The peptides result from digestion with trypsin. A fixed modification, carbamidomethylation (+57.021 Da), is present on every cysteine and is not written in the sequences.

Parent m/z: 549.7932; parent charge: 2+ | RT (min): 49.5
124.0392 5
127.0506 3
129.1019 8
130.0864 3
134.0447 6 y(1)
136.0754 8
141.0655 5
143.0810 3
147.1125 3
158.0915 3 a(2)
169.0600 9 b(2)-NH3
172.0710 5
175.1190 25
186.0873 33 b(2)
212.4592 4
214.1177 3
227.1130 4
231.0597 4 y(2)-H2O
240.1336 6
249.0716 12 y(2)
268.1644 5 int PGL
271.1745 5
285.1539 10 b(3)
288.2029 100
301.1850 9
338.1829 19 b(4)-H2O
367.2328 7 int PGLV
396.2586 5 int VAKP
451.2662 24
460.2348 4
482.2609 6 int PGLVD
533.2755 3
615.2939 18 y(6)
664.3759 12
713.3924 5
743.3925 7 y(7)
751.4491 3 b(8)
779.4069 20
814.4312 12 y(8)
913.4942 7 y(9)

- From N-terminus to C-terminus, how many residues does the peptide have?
  11 residues in total.

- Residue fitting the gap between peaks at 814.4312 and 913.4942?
  Taking the difference yields 99.0630, in agreement with valine (V), residue mass 99.0684.

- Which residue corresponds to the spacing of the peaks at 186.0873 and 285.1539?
  The step is 99.0666; valine (V) has residue mass 99.0684 and matches it.

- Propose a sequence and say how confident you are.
  ANVAKPGLVDD, very high, 99%

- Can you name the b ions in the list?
  b2, b3 and b8.

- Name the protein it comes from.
  ATP synthase peripheral stalk subunit d, mitochondrial (Atp5pd, Q9DCX2), residues 59 to 69.